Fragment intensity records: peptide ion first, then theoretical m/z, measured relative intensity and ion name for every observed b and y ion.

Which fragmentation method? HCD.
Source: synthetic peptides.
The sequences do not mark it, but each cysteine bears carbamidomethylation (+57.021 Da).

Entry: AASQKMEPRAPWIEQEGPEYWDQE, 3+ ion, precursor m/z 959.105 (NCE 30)
{143.081, 14} (b2)
{148.060, 21} (y1)
{230.114, 14} (b3)
{276.119, 70} (y2)
{358.172, 22} (b4)
{391.146, 53} (y3)
{486.267, 12} (b5)
{500.256, 13} (b9(2+))
{535.774, 9} (b10(2+))
{577.225, 38} (y4)
{584.301, 8} (b11(2+))
{617.308, 30} (b6)
{677.340, 27} (b12(2+))
{733.882, 35} (b13(2+))
{740.289, 17} (y5)
{746.350, 48} (b7)
{798.404, 56} (b14(2+))
{862.433, 35} (b15(2+))
{926.954, 55} (b16(2+))
{955.465, 65} (b17(2+))
{966.384, 14} (y7)
{1023.405, 19} (y8)
{1068.513, 100} (b19(2+))
{1070.541, 13} (b10)
{1150.044, 58} (b20(2+))
{1243.084, 18} (b21(2+))
{1300.597, 17} (b22(2+))
{1466.757, 17} (b13)

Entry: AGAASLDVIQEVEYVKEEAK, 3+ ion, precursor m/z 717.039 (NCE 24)
{129.066, 11} (b2)
{147.113, 1} (y1)
{200.103, 35} (b3)
{218.150, 5} (y2)
{271.140, 18} (b4)
{347.193, 1} (y3)
{358.172, 8} (b5)
{433.735, 1} (y7(2+))
{471.256, 4} (b6)
{476.235, 2} (y4)
{586.283, 2} (b7)
{604.330, 3} (y5)
{612.311, 1} (y10(2+))
{676.341, 7} (y11(2+))
{685.352, 2} (b8)
{703.398, 2} (y6)
{732.883, 17} (y12(2+))
{782.417, 13} (y13(2+))
{839.930, 55} (y14(2+))
{866.462, 3} (y7)
{896.472, 43} (y15(2+))
{939.988, 100} (y16(2+))
{966.483, 3} (b18(2+))
{975.507, 45} (y17(2+))
{995.504, 3} (y8)
{1011.026, 11} (y18(2+))
{1039.536, 8} (y19(2+))
{1094.573, 2} (y9)
{1223.615, 2} (y10)
{1351.674, 2} (y11)

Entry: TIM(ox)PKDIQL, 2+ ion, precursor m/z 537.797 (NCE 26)
{132.102, 34} (y1)
{215.139, 62} (b2)
{260.160, 12} (y2)
{362.174, 36} (b3)
{408.220, 7} (b7(2+))
{430.731, 23} (y7(2+))
{472.250, 28} (b8(2+))
{487.273, 6} (y8(2+))
{702.349, 8} (b6)
{713.419, 86} (y6)
{815.433, 35} (b7)
{860.455, 100} (y7)
{943.492, 39} (b8)